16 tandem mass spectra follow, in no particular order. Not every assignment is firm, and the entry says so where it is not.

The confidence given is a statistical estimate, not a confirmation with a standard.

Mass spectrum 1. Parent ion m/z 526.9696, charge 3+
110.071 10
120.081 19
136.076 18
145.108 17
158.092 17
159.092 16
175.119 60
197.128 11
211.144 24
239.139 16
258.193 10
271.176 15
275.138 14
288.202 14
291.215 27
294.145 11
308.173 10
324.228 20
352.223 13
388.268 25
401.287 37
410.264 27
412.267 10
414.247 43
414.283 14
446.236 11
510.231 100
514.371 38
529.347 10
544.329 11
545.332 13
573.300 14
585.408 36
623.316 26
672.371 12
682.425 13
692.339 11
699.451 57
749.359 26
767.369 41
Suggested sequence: [+144.1021]-YSDISGLNALLLR
Match probability: 0.99
PTMs: an iTRAQ 4-plex tag on the N-terminus | Calculated mass: 1577.8899 Da | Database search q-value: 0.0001 | Protein match: GPI-anchor transamidase component PIGS (Pigs, Q6PD26) | Taxon: Mus musculus
Peak labels: 136.076 Y immonium | 145.108 tag ion | 158.092 y1-NH3 | 175.119 y1 | 271.176 y2-NH3 | 288.202 y2 | 308.173 b1 | 401.287 y3 | 510.231 b3 | 514.371 y4 | 585.408 y5 | 623.316 b4 | 682.425 y6-NH3 | 692.339 b5-H2O | 699.451 y6 | 749.359 b6-H2O | 767.369 b6

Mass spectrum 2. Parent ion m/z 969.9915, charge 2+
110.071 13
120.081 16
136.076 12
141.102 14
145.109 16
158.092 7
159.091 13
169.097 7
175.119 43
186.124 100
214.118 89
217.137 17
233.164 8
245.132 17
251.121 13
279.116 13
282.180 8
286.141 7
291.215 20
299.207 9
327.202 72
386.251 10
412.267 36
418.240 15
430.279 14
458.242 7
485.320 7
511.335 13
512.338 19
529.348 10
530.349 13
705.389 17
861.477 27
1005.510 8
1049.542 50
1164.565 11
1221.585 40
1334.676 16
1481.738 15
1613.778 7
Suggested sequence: NVIMFLGDGMGVSTVTAAR
Match probability: 0.99
PTMs: none | Calculated mass: 1937.9703 Da | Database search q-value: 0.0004
Peak labels: 120.081 F immonium | 158.092 y1-NH3 | 175.119 y1 | 186.124 a2 | 214.118 b2 | 217.137 internal-IM-CO | 245.132 internal-IM | 251.121 internal-MF-CO | 279.116 internal-MF | 286.141 internal-LGD | 299.207 a3 | 327.202 b3 | 418.240 y4 | 458.242 b4 | 705.389 y7 | 861.477 y9 | 1049.542 y11 | 1164.565 y12 | 1221.585 y13 | 1334.676 y14 | 1481.738 y15

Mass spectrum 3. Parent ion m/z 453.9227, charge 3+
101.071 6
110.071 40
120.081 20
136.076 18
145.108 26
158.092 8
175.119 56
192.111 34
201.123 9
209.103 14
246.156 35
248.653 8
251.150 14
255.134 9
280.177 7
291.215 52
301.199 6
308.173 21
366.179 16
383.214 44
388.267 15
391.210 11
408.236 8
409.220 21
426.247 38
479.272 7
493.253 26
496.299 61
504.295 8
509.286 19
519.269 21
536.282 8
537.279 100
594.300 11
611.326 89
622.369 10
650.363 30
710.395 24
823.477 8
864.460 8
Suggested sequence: [+144.1021]-YTQLVDLHAR
Match probability: 0.99
PTMs: an iTRAQ 4-plex tag on the N-terminus | Calculated mass: 1358.7428 Da | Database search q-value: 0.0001
Peak labels: 101.071 Q immonium | 110.071 H immonium | 136.076 Y immonium | 145.108 tag ion | 158.092 y1-NH3 | 175.119 y1 | 192.111 y3^2+ | 209.103 internal-HA | 246.156 y2 | 248.653 y4^2+ | 251.150 internal-LH | 280.177 a1 | 308.173 b1 | 366.179 internal-DLH | 383.214 y3 | 391.210 b2-H2O | 409.220 b2 | 479.272 y4-NH3 | 496.299 y4 | 509.286 a3 | 519.269 b3-H2O | 537.279 b3 | 594.300 y5-NH3 | 611.326 y5 | 622.369 a4 | 650.363 b4 | 710.395 y6 | 823.477 y7 | 864.460 b6

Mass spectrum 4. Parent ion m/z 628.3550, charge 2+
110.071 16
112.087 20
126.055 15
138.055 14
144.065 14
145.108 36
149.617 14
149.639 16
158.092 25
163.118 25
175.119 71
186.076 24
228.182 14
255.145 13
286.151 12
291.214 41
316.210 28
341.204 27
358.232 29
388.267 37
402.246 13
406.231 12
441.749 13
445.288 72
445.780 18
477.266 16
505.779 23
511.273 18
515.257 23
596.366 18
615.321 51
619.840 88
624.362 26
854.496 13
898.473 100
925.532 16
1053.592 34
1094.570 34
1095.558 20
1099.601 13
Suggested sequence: [+144.1021]-GRP[+15.9949]GLP[+15.9949]GAAGAR
Match probability: 0.70
Could also be: another sequence or form [0.30]
Peak labels: 112.087 R-NH3 immonium | 145.108 tag ion | 158.092 y1-NH3 | 175.119 y1 | 286.151 y3-NH3 | 341.204 b2-NH3 | 358.232 b2 | 406.231 b7^2+ | 441.749 b8^2+ | 477.266 b9^2+ | 505.779 b10^2+ | 511.273 b4-NH3 | 615.321 y7 | 619.840 prec-NH3^2+ | 624.362 b5-NH3 | 898.473 y10

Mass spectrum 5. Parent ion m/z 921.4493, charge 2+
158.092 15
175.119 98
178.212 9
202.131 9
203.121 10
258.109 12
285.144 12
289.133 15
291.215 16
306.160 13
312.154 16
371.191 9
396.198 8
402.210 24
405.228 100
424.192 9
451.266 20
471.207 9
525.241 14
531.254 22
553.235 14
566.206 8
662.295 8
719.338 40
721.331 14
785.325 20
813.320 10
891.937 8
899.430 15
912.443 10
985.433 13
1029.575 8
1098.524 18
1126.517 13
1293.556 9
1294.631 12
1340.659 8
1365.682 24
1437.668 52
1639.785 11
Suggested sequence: [+144.1021]-GAEEMETVIPVDVMR plus a sodium ion in place of a proton (+21.982 Da), site not determined
Match probability: 0.90
Protein match: Parkinson disease protein 7 homolog (Park7, Q99LX0) | Taxon: Mus musculus
Peak labels: 158.092 y1-NH3 | 175.119 y1 | 202.131 b1 | 289.133 y2-NH3 | 306.160 y2 | 312.154 internal-PVD | 402.210 b3 | 405.228 y3 | 531.254 b4 | 662.295 b5 | 785.325 a6 | 813.320 b6 | 912.443 prec-H2O^2+ | 1029.575 y9 | 1098.524 a9 | 1126.517 b9 | 1437.668 b12

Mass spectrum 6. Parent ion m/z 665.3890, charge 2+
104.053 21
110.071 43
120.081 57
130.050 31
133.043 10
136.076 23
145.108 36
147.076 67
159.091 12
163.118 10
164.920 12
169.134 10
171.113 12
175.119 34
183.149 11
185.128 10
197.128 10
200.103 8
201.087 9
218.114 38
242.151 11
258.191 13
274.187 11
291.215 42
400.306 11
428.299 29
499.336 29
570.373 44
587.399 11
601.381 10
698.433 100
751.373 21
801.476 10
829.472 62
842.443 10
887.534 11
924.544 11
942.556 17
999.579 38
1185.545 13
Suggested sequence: [+144.1021]-IGIAAQMLGLAQ
Match probability: 0.99
PTMs: an iTRAQ 4-plex tag on the N-terminus | Calculated mass: 1328.7608 Da | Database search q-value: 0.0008 | Protein match: Short/branched chain specific acyl-CoA dehydrogenase, mitochondrial (Acadsb, Q9DBL1) | Taxon: Mus musculus
Peak labels: 104.053 M immonium | 130.050 y1-NH3 | 145.108 tag ion | 147.076 y1 | 171.113 internal-GI | 185.128 internal-IA | 200.103 y2-H2O | 201.087 y2-NH3 | 218.114 y2 | 242.151 internal-GIA | 258.191 b1 | 400.306 a3 | 428.299 b3 | 499.336 b4 | 570.373 b5 | 698.433 b6 | 801.476 a7 | 829.472 b7 | 924.544 b8-H2O | 942.556 b8 | 999.579 b9

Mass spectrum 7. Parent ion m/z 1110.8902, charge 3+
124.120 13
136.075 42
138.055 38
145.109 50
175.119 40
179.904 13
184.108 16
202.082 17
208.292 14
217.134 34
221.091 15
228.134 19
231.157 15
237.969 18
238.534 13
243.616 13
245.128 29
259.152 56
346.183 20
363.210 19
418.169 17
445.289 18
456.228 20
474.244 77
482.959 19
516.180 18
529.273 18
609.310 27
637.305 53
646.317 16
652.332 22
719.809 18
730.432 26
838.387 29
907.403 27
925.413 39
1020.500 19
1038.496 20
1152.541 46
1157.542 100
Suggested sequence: [+144.1021]-NSQYSNSLNPFYTLQK[+144.1021]PTC[+57.0215]GYLYQR
Match probability: 0.90
PTMs: an iTRAQ 4-plex tag on the N-terminus, an iTRAQ 4-plex tag on K16 and carbamidomethylation on C19 | Calculated mass: 3329.6383 Da | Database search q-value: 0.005 | Protein match: Ciliary microtubule inner protein 3 (Cimip3, Q8K168) | Taxon: Mus musculus
Peak labels: 136.075 Y immonium | 145.109 tag ion | 175.119 y1 | 202.082 internal-SN | 217.134 internal-PF-CO | 221.091 internal-GY | 228.134 internal-LN | 231.157 a1 | 245.128 internal-PF | 259.152 b1 | 346.183 b2 | 456.228 b3-H2O | 474.244 b3 | 609.310 a4 | 637.305 b4 | 838.387 b6 | 907.403 b7-H2O | 925.413 b7 | 1038.496 b8 | 1152.541 b9 | 1157.542 y9

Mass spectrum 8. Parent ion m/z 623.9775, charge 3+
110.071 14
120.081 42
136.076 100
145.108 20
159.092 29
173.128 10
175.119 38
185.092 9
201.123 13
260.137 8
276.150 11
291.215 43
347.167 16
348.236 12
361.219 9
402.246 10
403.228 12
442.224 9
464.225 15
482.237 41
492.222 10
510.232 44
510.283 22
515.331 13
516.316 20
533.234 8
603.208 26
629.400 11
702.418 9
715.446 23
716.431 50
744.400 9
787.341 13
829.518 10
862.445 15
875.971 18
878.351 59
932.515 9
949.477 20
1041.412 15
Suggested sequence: [+144.1021]-MPC[+57.0215]TEDYLSLILN[+0.9840]R
Match probability: 0.95
PTMs: an iTRAQ 4-plex tag on the N-terminus, carbamidomethylation on C3 and deamidation on N13 | Calculated mass: 1868.9134 Da | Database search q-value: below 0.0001 | Protein match: Albumin (ALB, P02769) | Taxon: Bos taurus
Peak labels: 136.076 Y immonium | 145.108 tag ion | 175.119 y1 | 276.150 b1 | 403.228 y3 | 516.316 y4 | 533.234 b3 | 603.208 internal-PC[+57.0215]TED | 629.400 y5 | 716.431 y6 | 829.518 y7 | 878.351 b6 | 1041.412 b7

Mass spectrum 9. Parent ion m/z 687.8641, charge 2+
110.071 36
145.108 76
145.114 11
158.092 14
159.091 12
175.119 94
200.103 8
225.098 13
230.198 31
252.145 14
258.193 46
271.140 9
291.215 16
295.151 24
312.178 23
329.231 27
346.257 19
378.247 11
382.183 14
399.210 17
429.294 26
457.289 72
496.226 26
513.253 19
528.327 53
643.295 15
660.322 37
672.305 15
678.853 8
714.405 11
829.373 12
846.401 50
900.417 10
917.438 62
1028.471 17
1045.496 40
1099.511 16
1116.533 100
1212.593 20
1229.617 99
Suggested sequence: [+144.1021]-LAQAWFNSHR selected as M+1
Match probability: 0.99
PTMs: an iTRAQ 4-plex tag on the N-terminus | Calculated mass: 1372.7122 Da | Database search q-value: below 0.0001 | Protein match: PAT complex subunit CCDC47 (Ccdc47, Q9D024) | Taxon: Mus musculus
Peak labels: 110.071 H immonium | 145.108 tag ion | 158.092 y1-NH3 | 159.091 W immonium | 175.119 y1 | 200.103 internal-AQ | 225.098 internal-SH | 230.198 a1 | 258.193 b1 | 271.140 internal-AQA | 295.151 y2-NH3 | 312.178 y2 | 329.231 b2 | 382.183 y3-NH3 | 399.210 y3 | 429.294 a3 | 457.289 b3 | 496.226 y4-NH3 | 513.253 y4 | 528.327 b4 | 643.295 y5-NH3 | 660.322 y5 | 678.853 prec-NH3^2+ | 714.405 b5 | 829.373 y6-NH3 | 846.401 y6 | 900.417 y7-NH3 | 917.438 y7 | 1028.471 y8-NH3 | 1045.496 y8 | 1099.511 y9-NH3 | 1116.533 y9

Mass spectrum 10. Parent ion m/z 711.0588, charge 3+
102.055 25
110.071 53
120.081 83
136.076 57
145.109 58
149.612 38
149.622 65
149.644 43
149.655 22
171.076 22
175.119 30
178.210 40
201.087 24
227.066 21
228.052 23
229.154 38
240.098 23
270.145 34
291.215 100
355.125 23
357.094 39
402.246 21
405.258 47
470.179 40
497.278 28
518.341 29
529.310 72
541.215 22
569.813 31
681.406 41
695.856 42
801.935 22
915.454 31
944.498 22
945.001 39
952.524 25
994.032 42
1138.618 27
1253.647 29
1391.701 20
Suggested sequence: [+144.1021]-VGIDLVHDVVEQELQK[+144.1021] + a sodium ion in place of a proton (+21.982 Da) (site open)
Match probability: 0.40
Could also be: another sequence or form [0.60]
Peak labels: 102.055 E immonium | 110.071 H immonium | 145.109 tag ion | 291.215 y1 | 402.246 y2-NH3 | 497.278 b8^2+ | 529.310 b4 | 569.813 y8^2+ | 695.856 y10^2+ | 801.935 y12^2+ | 944.498 y15^2+ | 945.001 y15^2+ isotope | 1138.618 y8 | 1253.647 y9

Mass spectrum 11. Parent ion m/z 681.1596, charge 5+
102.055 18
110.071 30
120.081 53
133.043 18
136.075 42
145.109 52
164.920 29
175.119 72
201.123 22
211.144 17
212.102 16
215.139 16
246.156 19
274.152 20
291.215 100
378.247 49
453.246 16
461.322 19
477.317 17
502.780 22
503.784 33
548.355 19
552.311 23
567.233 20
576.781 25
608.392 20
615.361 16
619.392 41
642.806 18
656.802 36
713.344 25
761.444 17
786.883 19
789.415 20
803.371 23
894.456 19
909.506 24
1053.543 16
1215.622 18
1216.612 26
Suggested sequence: [+144.1021]-EVESVTPEHC[+57.0215]IFASNTSALPINQIAAVSK[+144.1021] selected as M+1
Match probability: 0.85
Could also be: another sequence or form [0.15]
PTMs: an iTRAQ 4-plex tag on the N-terminus, carbamidomethylation on C10 and an iTRAQ 4-plex tag on K29 | Calculated mass: 3399.7588 Da | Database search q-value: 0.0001 | Protein match: Trifunctional enzyme subunit alpha, mitochondrial (Hadha, Q8BMS1) | Taxon: Mus musculus
Peak labels: 102.055 E immonium | 110.071 H immonium | 120.081 F immonium | 133.043 C(cam) immonium | 145.109 tag ion | 201.123 internal-VT | 211.144 internal-LP | 246.156 a1 | 274.152 b1 | 291.215 y1 | 378.247 y2 | 453.246 internal-PINQ | 477.317 y3 | 548.355 y4 | 576.781 b9^2+ | 619.392 y5 | 656.802 b10^2+ | 713.344 b11^2+ | 786.883 b12^2+ | 789.415 b6

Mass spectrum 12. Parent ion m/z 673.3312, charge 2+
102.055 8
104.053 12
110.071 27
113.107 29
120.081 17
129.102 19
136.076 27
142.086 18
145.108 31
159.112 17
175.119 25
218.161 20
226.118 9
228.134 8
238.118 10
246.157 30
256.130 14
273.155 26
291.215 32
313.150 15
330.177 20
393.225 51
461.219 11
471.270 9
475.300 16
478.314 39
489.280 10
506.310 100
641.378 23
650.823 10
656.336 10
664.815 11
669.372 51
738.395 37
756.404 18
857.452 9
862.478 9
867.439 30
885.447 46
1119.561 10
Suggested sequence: no peptide assigned

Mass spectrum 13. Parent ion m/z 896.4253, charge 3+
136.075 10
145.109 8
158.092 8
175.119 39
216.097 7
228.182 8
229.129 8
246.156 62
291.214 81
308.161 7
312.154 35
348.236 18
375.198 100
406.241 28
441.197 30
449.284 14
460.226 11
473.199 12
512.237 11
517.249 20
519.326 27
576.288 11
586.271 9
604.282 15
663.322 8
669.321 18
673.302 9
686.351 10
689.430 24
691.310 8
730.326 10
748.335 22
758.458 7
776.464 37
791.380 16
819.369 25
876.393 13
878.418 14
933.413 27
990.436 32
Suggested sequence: [+144.1021]-SGGGGGSSGAGGGPSC[+57.0215]GTSSSRSGLLDK[+144.1021] selected as M+2
Match probability: 0.90
PTMs: an iTRAQ 4-plex tag on the N-terminus, carbamidomethylation on C16 and an iTRAQ 4-plex tag on K28 | Calculated mass: 2684.2664 Da | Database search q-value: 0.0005 | Protein match: Signal peptidase complex subunit 2 (Spcs2, Q9CYN2) | Taxon: Mus musculus
Peak labels: 145.109 tag ion | 216.097 internal-SGA | 291.214 y1 | 406.241 y2 | 460.226 b5 | 517.249 b6 | 519.326 y3 | 576.288 a7 | 586.271 b7-H2O | 604.282 b7 | 663.322 a8 | 673.302 b8-H2O | 689.430 y5 | 691.310 b8 | 730.326 b9-H2O | 748.335 b9 | 758.458 y6-H2O | 776.464 y6 | 791.380 y14-NH3^2+ | 819.369 b10 | 876.393 b11 | 933.413 b12 | 990.436 b13

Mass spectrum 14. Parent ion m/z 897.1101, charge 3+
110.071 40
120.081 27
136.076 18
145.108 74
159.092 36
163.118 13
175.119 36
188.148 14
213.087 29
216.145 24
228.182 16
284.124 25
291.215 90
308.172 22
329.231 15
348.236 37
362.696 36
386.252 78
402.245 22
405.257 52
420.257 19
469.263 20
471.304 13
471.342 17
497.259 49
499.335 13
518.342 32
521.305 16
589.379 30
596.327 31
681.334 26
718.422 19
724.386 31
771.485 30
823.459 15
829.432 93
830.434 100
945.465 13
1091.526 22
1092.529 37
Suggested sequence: [+144.1021]-SQHVQVEEGSEPDAFWEALGGK[+144.1021] selected as M+1
Match probability: 0.90
PTMs: an iTRAQ 4-plex tag on the N-terminus and an iTRAQ 4-plex tag on K22 | Calculated mass: 2687.3071 Da | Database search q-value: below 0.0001 | Protein match: Gelsolin (Gsn, P13020) | Taxon: Mus musculus
Peak labels: 110.071 H immonium | 120.081 F immonium | 145.108 tag ion | 159.092 W immonium | 213.087 internal-PD | 284.124 internal-PDA | 291.215 y1 | 348.236 y2 | 362.696 b5^2+ | 405.257 y3 | 469.263 a3 | 497.259 b3 | 518.342 y4 | 589.379 y5 | 596.327 b4 | 718.422 y6 | 724.386 b5 | 823.459 b6

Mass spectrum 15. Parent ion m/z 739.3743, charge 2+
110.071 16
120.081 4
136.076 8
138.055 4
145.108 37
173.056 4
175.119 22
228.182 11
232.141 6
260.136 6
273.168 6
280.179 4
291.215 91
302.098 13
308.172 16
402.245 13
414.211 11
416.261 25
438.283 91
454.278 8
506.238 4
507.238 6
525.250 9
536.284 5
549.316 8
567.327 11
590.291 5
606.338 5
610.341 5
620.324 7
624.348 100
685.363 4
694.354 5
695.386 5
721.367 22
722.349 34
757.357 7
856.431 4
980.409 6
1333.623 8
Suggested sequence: [+144.1021]-YVEEQPGN[+0.9840]LQR
Match probability: 0.60
Could also be: another sequence or form [0.40]
Peak labels: 136.076 Y immonium | 145.108 tag ion | 175.119 y1 | 280.179 a1 | 308.172 b1 | 416.261 y3 | 536.284 b3 | 685.363 y6

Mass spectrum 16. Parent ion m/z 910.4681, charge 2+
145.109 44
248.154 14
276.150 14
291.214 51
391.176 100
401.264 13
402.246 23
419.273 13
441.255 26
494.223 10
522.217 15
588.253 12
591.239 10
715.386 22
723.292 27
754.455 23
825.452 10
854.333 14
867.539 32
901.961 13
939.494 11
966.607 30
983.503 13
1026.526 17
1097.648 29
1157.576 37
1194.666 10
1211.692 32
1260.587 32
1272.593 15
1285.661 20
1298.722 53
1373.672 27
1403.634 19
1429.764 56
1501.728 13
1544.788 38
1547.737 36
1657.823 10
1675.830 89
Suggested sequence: not identified

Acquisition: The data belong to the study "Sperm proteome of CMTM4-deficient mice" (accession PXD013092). The analysed material came from Mus musculus. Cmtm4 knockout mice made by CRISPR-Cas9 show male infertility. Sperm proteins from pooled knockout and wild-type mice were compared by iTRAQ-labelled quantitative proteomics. Experimental condition: material: sperm; itraq mix: Cmtm4 knockout and wild type. For digestion, trypsin was used. The instrument was Q Exactive.